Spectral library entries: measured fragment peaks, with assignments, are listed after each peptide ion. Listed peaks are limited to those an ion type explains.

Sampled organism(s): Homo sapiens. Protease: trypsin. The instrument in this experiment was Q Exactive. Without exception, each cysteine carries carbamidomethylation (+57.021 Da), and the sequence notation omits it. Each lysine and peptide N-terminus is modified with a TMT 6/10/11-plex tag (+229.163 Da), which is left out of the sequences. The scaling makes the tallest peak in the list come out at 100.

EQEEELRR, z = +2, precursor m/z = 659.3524
```
112.09|15 = imm. R-NH3
157.11|7 = y1-H2O
158.09|10 = y1-NH3
175.12|100 = y1
230.17|34 = tag ion
331.22|12 = y2
359.21|22 = b1
487.27|14 = b2
572.30|7 = b7++
588.32|7 = a3
616.31|24 = b3
650.84|29 = prec-NH3++
717.36|9 = a4
745.36|31 = b4
846.40|15 = a5
874.40|40 = b5
987.48|15 = b6
```
Estimated probability: 99%

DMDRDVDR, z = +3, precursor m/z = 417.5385
```
112.09|25 = imm. R-NH3
158.09|28 = y1-NH3
175.12|100 = y1
230.17|12 = tag ion
273.12|13 = y2-NH3
290.14|15 = y2
330.67|19 = y5++
345.20|44 = b1
389.21|26 = y3
431.70|23 = b5++
448.24|7 = a2
453.71|13 = y7++
476.24|10 = b2
486.23|9 = y4-H2O
487.21|6 = y4-NH3
504.24|23 = y4
518.20|5 = MDRD internal
538.75|6 = b7++
591.26|25 = b3
758.34|8 = y6-NH3
845.36|6 = b5-NH3
```
Estimated probability: 99%

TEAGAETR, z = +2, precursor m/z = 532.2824
```
112.09|19 = imm. R-NH3
158.09|44 = y1-NH3
173.09|8 = EA-CO internal
175.12|78 = y1
201.09|7 = EA internal
230.17|54 = tag ion
258.11|7 = EAG internal
259.14|22 = y2-NH3
276.17|100 = y2
303.22|8 = a1
329.15|6 = EAGA internal
331.22|20 = b1
432.26|13 = a2
460.26|32 = b2
503.30|6 = a3
588.32|72 = b4
604.30|33 = y6
631.36|31 = a5
659.36|64 = b5
733.34|13 = y7
760.40|20 = a6
788.40|40 = b6
```
Estimated probability: 99%